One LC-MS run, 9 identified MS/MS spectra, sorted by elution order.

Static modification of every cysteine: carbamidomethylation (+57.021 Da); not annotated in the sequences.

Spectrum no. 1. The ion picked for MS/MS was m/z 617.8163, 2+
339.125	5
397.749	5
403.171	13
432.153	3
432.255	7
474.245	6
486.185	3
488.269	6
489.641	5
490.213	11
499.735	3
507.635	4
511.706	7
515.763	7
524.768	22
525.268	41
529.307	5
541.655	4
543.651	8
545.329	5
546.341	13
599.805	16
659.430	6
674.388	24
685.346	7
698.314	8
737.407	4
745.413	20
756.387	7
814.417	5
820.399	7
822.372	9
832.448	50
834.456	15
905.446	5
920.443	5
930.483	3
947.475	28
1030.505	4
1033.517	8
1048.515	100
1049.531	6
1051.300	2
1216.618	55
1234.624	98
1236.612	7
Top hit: SVTDSAEIERK
Est. probability: 99%
Elemental formula: C50H87N15O21 | Theoretical neutral mass: 1233.6201 Da | Bond coverage: 6 of 10
Identified fragments: [(432.255, "y3"), (674.388, "y5"), (745.413, "y6"), (832.448, "y7"), (947.475, "y8"), (474.245, "y8 2+"), (1048.515, "y9"), (524.768, "y9 2+"), (490.213, "b5"), (1030.505, "y9-H2O"), (515.763, "y9-H2O 2+"), (1234.624, "parent")]

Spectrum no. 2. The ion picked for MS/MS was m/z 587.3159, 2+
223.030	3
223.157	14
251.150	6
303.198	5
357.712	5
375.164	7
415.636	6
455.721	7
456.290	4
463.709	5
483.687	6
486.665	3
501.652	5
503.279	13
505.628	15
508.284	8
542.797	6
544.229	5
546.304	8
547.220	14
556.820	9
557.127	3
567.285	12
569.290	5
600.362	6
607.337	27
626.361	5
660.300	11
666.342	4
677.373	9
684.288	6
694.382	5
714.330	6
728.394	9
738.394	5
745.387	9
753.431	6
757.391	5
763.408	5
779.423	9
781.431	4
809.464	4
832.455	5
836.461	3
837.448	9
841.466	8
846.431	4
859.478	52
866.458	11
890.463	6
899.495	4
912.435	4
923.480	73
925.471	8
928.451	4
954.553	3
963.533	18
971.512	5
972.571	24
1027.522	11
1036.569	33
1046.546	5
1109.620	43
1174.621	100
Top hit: HIGSLVSSM(+15.99)VK
Est. probability: 99%
Elemental formula: C50H88N14O16S | Theoretical neutral mass: 1172.6223 Da | Bond coverage: 10 of 10
Identified fragments: [(567.285, "y5"), (666.342, "y6"), (779.423, "y7"), (866.458, "y8"), (923.480, "y9"), (1036.569, "y10"), (251.150, "b2"), (508.284, "b5"), (694.382, "b7"), (781.431, "b8"), (928.451, "b9"), (1027.522, "b10"), (503.279, "y5-CH4SO"), (859.478, "y9-CH4SO"), (972.571, "y10-CH4SO"), (763.408, "b8-H2O"), (455.721, "b9-H2O 2+"), (223.157, "a2")]

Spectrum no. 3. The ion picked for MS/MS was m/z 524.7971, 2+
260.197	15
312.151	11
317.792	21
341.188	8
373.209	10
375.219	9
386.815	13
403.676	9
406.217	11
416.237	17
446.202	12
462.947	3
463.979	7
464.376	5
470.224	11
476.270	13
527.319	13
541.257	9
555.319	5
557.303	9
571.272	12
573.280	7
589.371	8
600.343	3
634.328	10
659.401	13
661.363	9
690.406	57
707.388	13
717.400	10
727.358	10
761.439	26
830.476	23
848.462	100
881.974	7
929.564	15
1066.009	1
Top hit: TVSATLTDIK
Est. probability: 99%
Elemental formula: C45H81N11O17 | Theoretical neutral mass: 1047.5812 Da | Bond coverage: 6 of 9
Identified fragments: [(260.197, "y2"), (375.219, "y3"), (476.270, "y4"), (690.406, "y6"), (761.439, "y7"), (848.462, "y8"), (830.476, "y8-H2O"), (341.188, "b4-H2O"), (555.319, "b6-H2O"), (373.209, "int(SATL)")]

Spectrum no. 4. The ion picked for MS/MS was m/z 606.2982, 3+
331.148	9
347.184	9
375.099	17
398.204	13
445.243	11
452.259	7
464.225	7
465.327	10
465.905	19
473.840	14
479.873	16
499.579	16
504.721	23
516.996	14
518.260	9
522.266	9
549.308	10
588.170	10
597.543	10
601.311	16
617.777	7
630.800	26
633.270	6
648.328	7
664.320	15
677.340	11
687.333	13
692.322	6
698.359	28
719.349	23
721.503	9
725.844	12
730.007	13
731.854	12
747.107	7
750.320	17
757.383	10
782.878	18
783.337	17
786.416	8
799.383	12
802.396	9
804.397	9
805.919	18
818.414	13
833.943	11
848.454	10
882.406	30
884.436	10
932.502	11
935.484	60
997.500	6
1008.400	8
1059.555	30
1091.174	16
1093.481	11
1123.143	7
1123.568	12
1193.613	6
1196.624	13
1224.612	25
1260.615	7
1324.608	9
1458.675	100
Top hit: SGTLPTHQIVGM(+15.99)GEAFR
Est. probability: 90%
Elemental formula: C78H125N23O25S | Theoretical neutral mass: 1815.8938 Da | Bond coverage: 6 of 16
Identified fragments: [(522.266, "y4"), (783.337, "y7"), (882.406, "y8"), (1123.568, "y10"), (1260.615, "y11"), (630.800, "y11 2+"), (786.416, "y14 2+"), (935.484, "b9"), (648.328, "b13 2+"), (719.349, "y7-CH4SO"), (818.414, "y8-CH4SO"), (1059.555, "y10-CH4SO"), (804.397, "b8-H2O")]

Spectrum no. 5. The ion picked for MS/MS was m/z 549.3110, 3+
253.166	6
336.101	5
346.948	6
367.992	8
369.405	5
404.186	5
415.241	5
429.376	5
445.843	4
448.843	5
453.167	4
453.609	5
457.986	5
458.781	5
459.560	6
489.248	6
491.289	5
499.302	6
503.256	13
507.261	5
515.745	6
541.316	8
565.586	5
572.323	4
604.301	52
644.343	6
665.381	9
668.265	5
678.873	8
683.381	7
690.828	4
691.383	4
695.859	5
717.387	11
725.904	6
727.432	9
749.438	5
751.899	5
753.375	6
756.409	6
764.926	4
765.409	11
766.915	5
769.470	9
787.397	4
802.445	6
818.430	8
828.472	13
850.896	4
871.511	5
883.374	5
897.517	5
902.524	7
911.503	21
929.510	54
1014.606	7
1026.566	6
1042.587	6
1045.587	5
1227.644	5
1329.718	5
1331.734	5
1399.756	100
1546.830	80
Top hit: VFLRPGTGTITVNDR
Est. probability: 90%
Elemental formula: C72H120N22O22 | Theoretical neutral mass: 1644.8948 Da | Bond coverage: 8 of 14
Identified fragments: [(404.186, "y3"), (503.256, "y4"), (604.301, "y5"), (717.387, "y6"), (818.430, "y7"), (1399.756, "y13"), (1546.830, "y14"), (828.472, "b8"), (929.510, "b9"), (1042.587, "b10"), (572.323, "b11 2+"), (678.873, "b13 2+"), (691.383, "y13-H2O 2+"), (764.926, "y14-H2O 2+"), (765.409, "y14-NH3 2+"), (499.302, "b4-NH3"), (911.503, "b9-H2O"), (1014.606, "a10")]

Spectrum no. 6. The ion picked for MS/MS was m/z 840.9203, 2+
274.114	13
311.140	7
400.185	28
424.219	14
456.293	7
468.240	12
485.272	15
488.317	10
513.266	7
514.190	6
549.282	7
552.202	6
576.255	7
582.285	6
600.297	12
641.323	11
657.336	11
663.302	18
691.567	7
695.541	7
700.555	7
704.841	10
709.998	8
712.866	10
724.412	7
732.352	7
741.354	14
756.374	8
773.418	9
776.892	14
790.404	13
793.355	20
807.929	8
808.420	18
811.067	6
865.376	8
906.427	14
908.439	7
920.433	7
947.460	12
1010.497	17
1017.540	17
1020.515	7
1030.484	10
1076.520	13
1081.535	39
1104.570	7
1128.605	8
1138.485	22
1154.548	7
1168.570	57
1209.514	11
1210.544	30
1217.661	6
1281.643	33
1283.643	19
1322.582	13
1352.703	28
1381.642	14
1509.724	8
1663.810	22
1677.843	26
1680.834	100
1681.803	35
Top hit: GAEAALSAM(+15.99)EM(+15.99)VSLLR
Est. probability: 90%
Elemental formula: C69H121N19O25S2 | Theoretical neutral mass: 1679.8222 Da | Bond coverage: 7 of 15
Identified fragments: [(488.317, "y4"), (1010.497, "y8"), (1081.535, "y9"), (1168.570, "y10"), (1281.643, "y11"), (641.323, "y11 2+"), (1352.703, "y12"), (776.892, "y14 2+"), (400.185, "b5"), (513.266, "b6"), (600.297, "b7"), (1017.540, "y9-CH4SO"), (1104.570, "y10-CH4SO"), (311.140, "b4-H2O"), (582.285, "b7-H2O"), (485.272, "a6"), (1680.834, "parent")]

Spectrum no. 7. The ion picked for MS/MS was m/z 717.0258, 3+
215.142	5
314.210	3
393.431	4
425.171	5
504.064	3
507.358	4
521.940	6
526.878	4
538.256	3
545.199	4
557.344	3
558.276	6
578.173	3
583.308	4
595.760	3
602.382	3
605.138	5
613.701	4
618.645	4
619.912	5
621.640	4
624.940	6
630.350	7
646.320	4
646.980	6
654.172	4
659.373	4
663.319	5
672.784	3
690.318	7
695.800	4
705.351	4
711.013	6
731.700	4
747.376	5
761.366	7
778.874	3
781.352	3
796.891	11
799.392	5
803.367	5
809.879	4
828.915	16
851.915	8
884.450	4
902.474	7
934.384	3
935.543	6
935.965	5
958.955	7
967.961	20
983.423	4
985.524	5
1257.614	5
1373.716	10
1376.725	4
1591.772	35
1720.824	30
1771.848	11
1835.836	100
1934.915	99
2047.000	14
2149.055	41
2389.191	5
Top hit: TLVDEAM(+15.99)DGTVVWDRNIAK
Est. probability: 90%
Elemental formula: C92H149N25O32S | Theoretical neutral mass: 2148.0521 Da | Bond coverage: 6 of 18
Identified fragments: [(902.474, "y7"), (1373.716, "y12"), (1591.772, "y14"), (1720.824, "y15"), (1835.836, "y16"), (1934.915, "y17"), (967.961, "y17 2+"), (215.142, "b2"), (314.210, "b3"), (558.276, "b5"), (851.915, "y15-H2O 2+"), (1771.848, "y16-CH4SO"), (935.965, "y17-CH4SO 2+"), (958.955, "y17-H2O 2+"), (711.013, "parent-H2O 3+"), (2149.055, "parent")]

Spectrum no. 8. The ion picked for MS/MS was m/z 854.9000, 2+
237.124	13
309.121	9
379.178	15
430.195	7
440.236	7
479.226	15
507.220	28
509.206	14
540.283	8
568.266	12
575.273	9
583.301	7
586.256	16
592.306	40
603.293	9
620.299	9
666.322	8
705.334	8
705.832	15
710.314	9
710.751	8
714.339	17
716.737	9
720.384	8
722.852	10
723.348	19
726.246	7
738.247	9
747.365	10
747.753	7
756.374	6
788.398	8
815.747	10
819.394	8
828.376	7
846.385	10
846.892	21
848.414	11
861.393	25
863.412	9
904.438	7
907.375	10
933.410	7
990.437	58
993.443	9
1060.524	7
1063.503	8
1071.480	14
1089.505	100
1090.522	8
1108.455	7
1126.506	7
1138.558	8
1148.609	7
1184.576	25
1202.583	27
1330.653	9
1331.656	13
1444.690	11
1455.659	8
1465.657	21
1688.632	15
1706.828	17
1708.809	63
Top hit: TYNQIVEDYTTFSK
Est. probability: 99%
Elemental formula: C77H113N17O27 | Theoretical neutral mass: 1707.7992 Da | Bond coverage: 7 of 13
Identified fragments: [(583.301, "y5"), (861.393, "y7"), (990.437, "y8"), (1089.505, "y9"), (1202.583, "y10"), (1330.653, "y11"), (1444.690, "y12"), (722.852, "y12 2+"), (507.220, "b4"), (620.299, "b5"), (848.414, "b7"), (1126.506, "b9"), (1071.480, "y9-H2O"), (1184.576, "y10-H2O"), (714.339, "y12-NH3 2+"), (237.124, "a2"), (479.226, "a4"), (592.306, "a5"), (846.385, "parent-NH3 2+"), (1708.809, "parent"), (1331.656, "y11 iso1")]

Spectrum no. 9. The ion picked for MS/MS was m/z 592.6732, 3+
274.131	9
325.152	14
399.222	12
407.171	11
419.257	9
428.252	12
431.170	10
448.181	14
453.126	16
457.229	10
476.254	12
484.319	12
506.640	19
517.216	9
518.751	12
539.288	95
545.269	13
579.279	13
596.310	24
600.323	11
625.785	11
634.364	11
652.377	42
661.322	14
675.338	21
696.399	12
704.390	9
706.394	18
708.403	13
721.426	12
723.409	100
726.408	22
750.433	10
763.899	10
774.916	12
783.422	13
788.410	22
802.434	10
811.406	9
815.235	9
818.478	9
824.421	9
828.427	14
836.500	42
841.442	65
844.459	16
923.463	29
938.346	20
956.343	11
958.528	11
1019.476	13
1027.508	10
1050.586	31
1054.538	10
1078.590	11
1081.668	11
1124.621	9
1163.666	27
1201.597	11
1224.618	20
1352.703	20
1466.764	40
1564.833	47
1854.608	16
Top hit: LSNAQVIDVLAIPHTGK
Est. probability: 90%
Elemental formula: C79H134N22O24 | Theoretical neutral mass: 1774.9941 Da | Bond coverage: 7 of 16
Identified fragments: [(539.288, "y5"), (652.377, "y6"), (723.409, "y7"), (836.500, "y8"), (1050.586, "y10"), (1163.666, "y11"), (726.408, "b7"), (841.442, "b8"), (1124.621, "b11"), (634.364, "y6-H2O"), (706.394, "y7-NH3"), (818.478, "y8-H2O"), (708.403, "b7-H2O"), (824.421, "b8-NH3"), (923.463, "b9-NH3"), (399.222, "int(DVLA)")]

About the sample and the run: The sample was digested using trypsin. Recorded on timsTOF Pro.